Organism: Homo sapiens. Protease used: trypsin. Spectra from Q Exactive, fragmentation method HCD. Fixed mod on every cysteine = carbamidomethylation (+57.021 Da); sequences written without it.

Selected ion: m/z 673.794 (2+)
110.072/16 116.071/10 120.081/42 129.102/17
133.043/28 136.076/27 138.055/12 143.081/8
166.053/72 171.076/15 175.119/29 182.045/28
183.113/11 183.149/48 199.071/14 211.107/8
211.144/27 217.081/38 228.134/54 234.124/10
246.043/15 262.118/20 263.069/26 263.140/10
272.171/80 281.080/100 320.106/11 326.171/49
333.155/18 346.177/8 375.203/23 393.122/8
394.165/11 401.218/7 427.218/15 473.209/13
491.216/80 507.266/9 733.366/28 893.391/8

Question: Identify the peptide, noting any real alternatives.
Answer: INFACSYPLDM[+15.9949]
Confidence: 0.99
Other contenders: n/a

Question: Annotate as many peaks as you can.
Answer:
281.080,y(2)
491.216,y(4)
166.053,y(1)
228.134,b(2)
326.171,internal PLD
183.149,internal PL-CO
120.081,immonium F
217.081,y(2)-CH4SO
133.043,immonium C(cam)
136.076,immonium Y
211.144,internal PL
263.069,y(2)-H2O
375.203,b(3)
262.118,internal NF
333.155,internal NFA
427.218,y(4)-CH4SO
473.209,y(4)-H2O
394.165,y(3)
234.124,internal NF-CO
211.107,b(2)-NH3